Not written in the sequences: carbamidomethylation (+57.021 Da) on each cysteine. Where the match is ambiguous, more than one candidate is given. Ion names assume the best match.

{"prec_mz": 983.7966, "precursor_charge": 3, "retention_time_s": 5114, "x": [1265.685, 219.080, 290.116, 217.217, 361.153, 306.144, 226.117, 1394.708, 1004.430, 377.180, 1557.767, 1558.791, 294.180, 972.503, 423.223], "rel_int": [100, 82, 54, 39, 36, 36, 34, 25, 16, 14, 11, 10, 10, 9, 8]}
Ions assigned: 294.180 -> y2+ +FK | 423.223 -> y3+ +E | 1265.685 -> y10+ | 219.080 -> b2+ +M(ox)A | 290.116 -> b3+ +A | 361.153 -> b4+ +A | 226.117 -> b3-CH4SO+ | 306.144 -> internal AAY | 377.180 -> internal YVN
First choice: M(ox)AAAYAAFSNGGTYYEPQYVNKIEFK
Confidence: good, 90%
Mods: oxidation on M1
Molecular formula: C136H193N31O41S
Calculated mass: 2948.3691 Da
Explained intensity: 77%
Backbone bonds with an ion: 6 of 25
Protein match: Penicillin-binding protein PBP1A (pbp1a, A0AAX1K0V0)
Organism: Streptococcus mutans
Observed mass: 2948.368 Da
Order taken from the database: M1-A2, Y5-E16, P17-I23, F25-K26

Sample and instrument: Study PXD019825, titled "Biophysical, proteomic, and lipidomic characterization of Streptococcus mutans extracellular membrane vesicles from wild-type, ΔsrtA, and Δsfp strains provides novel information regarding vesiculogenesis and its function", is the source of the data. The specimen is from Streptococcus mutans serotype C. Conditions of this sample: material: cytoplasmic membrane; medium: Terleckyj defined medium; genotype: sfp deletion. Cleaved with trypsin. Instrument | Q Exactive HF.